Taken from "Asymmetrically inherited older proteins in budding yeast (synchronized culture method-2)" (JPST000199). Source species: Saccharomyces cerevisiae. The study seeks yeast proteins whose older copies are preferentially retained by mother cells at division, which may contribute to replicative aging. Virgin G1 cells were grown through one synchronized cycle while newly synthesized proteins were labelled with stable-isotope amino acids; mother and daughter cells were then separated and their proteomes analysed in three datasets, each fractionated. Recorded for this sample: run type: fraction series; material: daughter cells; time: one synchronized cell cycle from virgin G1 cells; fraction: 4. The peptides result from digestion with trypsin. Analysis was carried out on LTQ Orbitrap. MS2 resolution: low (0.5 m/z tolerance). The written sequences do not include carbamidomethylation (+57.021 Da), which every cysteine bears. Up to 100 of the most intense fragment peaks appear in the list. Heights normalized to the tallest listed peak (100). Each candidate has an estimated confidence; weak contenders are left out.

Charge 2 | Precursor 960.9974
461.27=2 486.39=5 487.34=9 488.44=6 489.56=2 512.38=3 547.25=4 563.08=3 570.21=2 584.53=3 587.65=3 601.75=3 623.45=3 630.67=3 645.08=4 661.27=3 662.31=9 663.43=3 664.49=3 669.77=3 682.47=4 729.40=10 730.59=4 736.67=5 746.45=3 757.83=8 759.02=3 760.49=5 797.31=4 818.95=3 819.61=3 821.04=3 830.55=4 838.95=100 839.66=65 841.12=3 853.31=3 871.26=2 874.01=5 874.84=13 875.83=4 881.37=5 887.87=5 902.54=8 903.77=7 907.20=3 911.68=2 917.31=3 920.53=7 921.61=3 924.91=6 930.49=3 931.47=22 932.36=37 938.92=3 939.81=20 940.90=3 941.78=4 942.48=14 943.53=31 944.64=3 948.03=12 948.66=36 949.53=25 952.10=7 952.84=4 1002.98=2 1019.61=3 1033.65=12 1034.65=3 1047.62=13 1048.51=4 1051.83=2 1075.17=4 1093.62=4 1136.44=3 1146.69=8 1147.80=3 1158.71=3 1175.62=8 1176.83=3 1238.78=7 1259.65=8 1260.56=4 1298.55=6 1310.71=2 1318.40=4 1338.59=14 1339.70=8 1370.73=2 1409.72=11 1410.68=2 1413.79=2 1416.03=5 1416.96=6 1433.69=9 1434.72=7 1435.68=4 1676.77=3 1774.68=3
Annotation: y5 at 623.45, y8 +PDI at 948.66, y9 +V at 1047.62, y10 +Q at 1175.62, y11 +Y at 1338.59, y12 +A at 1409.72, y15 +PGI at 1676.77, y15++ at 838.95, b5 at 512.38, b7 +AY at 746.45, b13 at 1413.79, y8-H2O at 930.49, y8-NH3 at 931.47, b7-NH3 at 729.40, b7-NH3 M+1 at 730.59, y8 M+1 at 949.53, y9 M+1 at 1048.51, y11 M+1 at 1339.70, y12 M+1 at 1410.68
Sequence: MIPGIAYQVPDIDAYVR
How sure: almost certain
Other candidates: -
Modifications: none
Precursor mass error: -0.7 ppm
Share of listed intensity explained: 35%
Bonds covered: 8 of 16
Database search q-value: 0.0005
Protein match: Flavin carrier protein 1 (FLC1, Q08967)
Location: 121-137
Observed mass: 1919.980 Da